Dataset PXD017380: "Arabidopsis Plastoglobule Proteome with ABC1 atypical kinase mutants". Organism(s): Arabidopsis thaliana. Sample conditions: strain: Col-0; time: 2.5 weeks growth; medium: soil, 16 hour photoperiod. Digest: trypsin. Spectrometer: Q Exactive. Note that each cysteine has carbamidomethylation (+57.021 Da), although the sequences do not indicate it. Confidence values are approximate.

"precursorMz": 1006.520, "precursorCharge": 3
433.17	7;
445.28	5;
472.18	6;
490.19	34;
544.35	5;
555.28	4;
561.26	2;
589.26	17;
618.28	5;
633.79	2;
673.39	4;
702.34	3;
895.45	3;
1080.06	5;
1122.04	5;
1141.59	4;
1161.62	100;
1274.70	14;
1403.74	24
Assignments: 433.17 = b3, 445.28 = y4, 472.18 = b4-H2O, 490.19 = b4, 544.35 = y5, 555.28 = int PQLTD, 589.26 = b5, 618.28 = int PEYVE, 673.39 = y6, 702.34 = b6, 1161.62 = y10, 1274.70 = y11, 1403.74 = y12
Best match: (+27.99)-FEQGVIGTPQLTDSIEIPEYVEVLGQK (tentative)